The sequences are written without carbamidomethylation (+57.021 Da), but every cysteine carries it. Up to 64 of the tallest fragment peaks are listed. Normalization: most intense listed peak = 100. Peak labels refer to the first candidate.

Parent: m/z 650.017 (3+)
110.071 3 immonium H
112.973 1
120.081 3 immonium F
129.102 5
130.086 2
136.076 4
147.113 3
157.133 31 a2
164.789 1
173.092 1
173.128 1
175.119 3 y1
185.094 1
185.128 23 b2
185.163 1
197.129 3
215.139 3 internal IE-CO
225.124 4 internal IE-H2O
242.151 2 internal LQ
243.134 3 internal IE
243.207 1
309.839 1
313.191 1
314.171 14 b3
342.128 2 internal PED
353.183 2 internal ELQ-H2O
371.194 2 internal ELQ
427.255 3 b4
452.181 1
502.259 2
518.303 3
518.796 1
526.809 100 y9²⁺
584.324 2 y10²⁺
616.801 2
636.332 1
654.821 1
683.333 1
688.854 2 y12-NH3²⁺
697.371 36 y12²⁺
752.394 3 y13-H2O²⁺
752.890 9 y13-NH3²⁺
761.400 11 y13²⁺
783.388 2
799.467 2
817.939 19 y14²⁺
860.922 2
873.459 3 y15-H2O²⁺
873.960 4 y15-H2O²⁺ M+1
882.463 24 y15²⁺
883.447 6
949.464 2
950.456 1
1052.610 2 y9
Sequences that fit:
1. AIELQPEDPRGHFLLGR [99%]
PTMs: none | Formula: C87H138N26O25 | Calculated monoisotopic mass: 1947.0326 Da | Cleavages seen: 7 of 16 | From protein: Regulator of microtubule dynamics protein 3 (Rmdn3, Q3UJU9) | Position in protein: 356-372 | Residues the ladder does not order: A1-I2, P6-E7, P9-G16

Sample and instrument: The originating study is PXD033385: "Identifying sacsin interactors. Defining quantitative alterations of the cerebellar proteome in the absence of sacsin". Organisms in this study: Homo sapiens and Mus musculus. The sample: strain: C57BL/6; material: cerebellum; genotype: wild type; extract: whole tissue lysate (8 M urea); method: Orbitrap Exploris 480. The enzyme used for digestion was trypsin. Fragmented by HCD.